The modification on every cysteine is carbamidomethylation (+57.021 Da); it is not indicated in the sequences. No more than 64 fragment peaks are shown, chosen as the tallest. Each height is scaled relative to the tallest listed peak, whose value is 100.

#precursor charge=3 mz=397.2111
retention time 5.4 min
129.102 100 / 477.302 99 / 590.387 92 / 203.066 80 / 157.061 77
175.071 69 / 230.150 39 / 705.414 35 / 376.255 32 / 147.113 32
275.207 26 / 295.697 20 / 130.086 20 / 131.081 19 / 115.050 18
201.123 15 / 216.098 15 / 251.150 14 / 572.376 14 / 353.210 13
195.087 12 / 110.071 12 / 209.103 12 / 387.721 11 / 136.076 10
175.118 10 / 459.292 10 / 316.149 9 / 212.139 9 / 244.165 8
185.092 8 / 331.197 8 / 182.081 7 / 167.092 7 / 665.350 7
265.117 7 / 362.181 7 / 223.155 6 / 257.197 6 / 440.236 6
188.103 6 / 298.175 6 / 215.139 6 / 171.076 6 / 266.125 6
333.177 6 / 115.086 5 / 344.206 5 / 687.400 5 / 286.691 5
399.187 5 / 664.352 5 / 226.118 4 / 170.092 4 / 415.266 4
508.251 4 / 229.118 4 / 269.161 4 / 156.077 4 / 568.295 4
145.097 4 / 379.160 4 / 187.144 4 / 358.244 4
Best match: KGPQNPQQHR
How sure: strong, 90%
Also possible: none close
Modifications: none; Calculated monoisotopic mass: 1188.6112 Da; Mass error: +0.2 ppm; Cleavages seen: 4 of 9; Protein: Transmembrane protein 94 (TMEM94, A0A3Q1LU14); Location: 242-251; Protein's organism: Bos taurus; Neutral mass: 1188.611 Da
Fragment annotation:
m/z 110.071: immonium H
m/z 175.118: y1
m/z 333.177: y5++
m/z 440.236: y3
m/z 508.251: b9++
m/z 568.295: y4
m/z 665.350: y5

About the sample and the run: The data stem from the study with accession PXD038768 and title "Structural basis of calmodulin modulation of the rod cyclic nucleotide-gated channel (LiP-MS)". Species sampled: Bos taurus. Sample conditions: material: rod outer segment membranes. Enzyme used for proteolysis: trypsin. Data were collected with HCD fragmentation on Orbitrap Exploris 480.